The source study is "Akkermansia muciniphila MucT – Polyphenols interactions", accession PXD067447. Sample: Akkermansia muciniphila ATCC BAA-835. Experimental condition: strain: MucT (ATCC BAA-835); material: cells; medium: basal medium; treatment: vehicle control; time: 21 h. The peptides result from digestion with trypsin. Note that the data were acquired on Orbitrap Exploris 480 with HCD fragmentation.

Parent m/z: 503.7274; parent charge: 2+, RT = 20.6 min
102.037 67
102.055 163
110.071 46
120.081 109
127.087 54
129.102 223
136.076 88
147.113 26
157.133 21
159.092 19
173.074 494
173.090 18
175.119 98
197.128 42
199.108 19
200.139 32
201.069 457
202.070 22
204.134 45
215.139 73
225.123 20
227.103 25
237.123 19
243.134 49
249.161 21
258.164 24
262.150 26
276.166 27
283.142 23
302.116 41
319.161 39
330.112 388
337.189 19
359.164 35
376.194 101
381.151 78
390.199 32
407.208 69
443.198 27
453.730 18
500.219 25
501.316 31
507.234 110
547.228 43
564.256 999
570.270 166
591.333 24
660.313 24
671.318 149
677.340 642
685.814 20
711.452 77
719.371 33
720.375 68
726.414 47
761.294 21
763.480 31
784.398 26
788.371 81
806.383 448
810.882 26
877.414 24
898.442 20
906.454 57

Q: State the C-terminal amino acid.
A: Arginine (R)

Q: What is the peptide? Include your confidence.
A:
- [+26.0157]-CAELGMNSR	high, 90%

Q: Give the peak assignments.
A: 175.119 is y1 | 262.150 is y2 | 376.194 is y3 | 507.234 is y4 | 564.256 is y5 | 677.340 is y6 | 806.383 is y7 | 877.414 is y8 | 201.069 is b2 | 330.112 is b3 | 443.198 is b4 | 500.219 is b5 | 359.164 is y3-NH3 | 547.228 is y5-NH3 | 660.313 is y6-NH3 | 788.371 is y7-H2O | 102.037 is a1 | 173.074 is a2 | 302.116 is a3 | 215.139 is int EL-CO | 225.123 is int EL-H2O | 243.134 is int EL | 102.055 is immonium E